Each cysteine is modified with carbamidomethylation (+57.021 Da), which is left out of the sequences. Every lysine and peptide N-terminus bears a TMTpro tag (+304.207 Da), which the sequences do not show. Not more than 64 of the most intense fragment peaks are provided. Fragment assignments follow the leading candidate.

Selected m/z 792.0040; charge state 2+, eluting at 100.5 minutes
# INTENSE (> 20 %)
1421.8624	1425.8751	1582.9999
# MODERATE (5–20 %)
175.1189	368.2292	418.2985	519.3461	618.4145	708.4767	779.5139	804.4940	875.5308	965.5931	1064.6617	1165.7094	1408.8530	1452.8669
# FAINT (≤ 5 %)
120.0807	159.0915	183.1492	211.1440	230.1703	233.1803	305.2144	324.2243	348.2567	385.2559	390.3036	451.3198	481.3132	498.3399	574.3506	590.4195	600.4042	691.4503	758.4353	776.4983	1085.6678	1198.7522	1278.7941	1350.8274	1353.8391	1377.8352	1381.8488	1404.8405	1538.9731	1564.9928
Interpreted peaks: 175.1189 is y1+; 385.2559 is y3+; 498.3399 is y4+; 708.4767 is y6+; 779.5139 is y7+; 965.5931 is y8+; 1064.6617 is y9+; 1165.7094 is y10+; 418.2985 is b1+; 519.3461 is b2+; 618.4145 is b3+; 804.4940 is b4+; 875.5308 is b5+; 1085.6678 is b7+; 1198.7522 is b8+; 368.2292 is y3-NH3+; 481.3132 is y4-NH3+; 691.4503 is y6-NH3+; 574.3506 is y10-H2O++; 600.4042 is b3-H2O+; 390.3036 is a1+; 590.4195 is a3+; 776.4983 is a4+; 1582.9999 is parent+; 159.0915 is Imm-W; 305.2144 is tag ion
Peptide call: LTVWAPLLPLR
Confidence: 0.99
Alternatives: none close
Modified residues: only the fixed ones | Monoisotopic mass: 1581.9931 Da | Precursor error: +0.2 ppm | Intensity explained: 53% | Bonds covered: 8 of 10 | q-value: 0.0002 | Neutral mass: 1581.993 Da

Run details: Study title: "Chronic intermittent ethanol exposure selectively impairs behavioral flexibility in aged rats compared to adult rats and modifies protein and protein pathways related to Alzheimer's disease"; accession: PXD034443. Source species: Rattus norvegicus. Experimental condition: material: hippocampus; time: aged (70 weeks old at start); tmt mix: ethanol gavage and water gavage rats; fraction: 8. Enzyme used for proteolysis: trypsin. Acquired on Q Exactive HF.